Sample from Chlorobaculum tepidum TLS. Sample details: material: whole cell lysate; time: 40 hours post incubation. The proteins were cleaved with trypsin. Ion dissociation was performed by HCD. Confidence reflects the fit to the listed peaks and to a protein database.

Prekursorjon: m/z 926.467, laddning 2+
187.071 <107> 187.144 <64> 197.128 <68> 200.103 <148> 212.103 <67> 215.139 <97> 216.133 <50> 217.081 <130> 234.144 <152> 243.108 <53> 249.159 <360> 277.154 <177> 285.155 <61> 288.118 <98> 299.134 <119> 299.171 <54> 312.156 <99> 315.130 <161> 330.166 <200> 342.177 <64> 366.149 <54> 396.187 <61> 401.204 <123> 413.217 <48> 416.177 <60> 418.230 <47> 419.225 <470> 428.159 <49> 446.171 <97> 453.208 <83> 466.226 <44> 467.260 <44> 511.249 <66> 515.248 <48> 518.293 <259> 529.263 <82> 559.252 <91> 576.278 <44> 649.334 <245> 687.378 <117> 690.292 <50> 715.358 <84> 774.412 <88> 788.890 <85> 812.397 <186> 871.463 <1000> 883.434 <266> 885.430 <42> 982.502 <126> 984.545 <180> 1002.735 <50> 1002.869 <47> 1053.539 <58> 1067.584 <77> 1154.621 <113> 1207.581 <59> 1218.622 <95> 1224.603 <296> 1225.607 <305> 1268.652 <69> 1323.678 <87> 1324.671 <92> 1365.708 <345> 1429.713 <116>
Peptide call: LTDAQVGNAVAYMVGQSK (prob. 0.99)
Mods: none; Explained intensity: 48%; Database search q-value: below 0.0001; Order taken from the database: L1-T2, G7-N8, G15-Q16, S17-K18
Peak labels: y2 = 234.144 | y4 = 419.225 | y5 = 518.293 | y6 = 649.334 | y7 = 812.397 | y8 = 883.434 | y9 = 982.502 | y10 = 1053.539 | y12 = 1224.603 | y13 = 1323.678 | b2 = 215.139 | b3 = 330.166 | b4 = 401.204 | b5 = 529.263 | y2-H2O = 216.133 | y12-NH3 = 1207.581 | b2-H2O = 197.128 | b3-H2O = 312.156 | b5-H2O = 511.249 | a2 = 187.144 | int(GNA) = 243.108 | int(QVG) = 285.155 | int(TDA) = 288.118 | int(AQV) = 299.171 | int(DAQ) = 315.130 | int(VGNA) = 342.177 | int(AYM) = 366.149 | int(TDAQ) = 416.177 | y12 M+1 = 1225.607 | y13 M+1 = 1324.671
Likely also present: YIFPNSM[Oxidation]LPSPSQISR/2 at m/z 926.97, with b2 = 277.154 | y6 = 687.378 | y7 = 774.412 | y8 = 871.463 | y9 = 984.545 | y11 = 1218.622 | y13 = 1429.713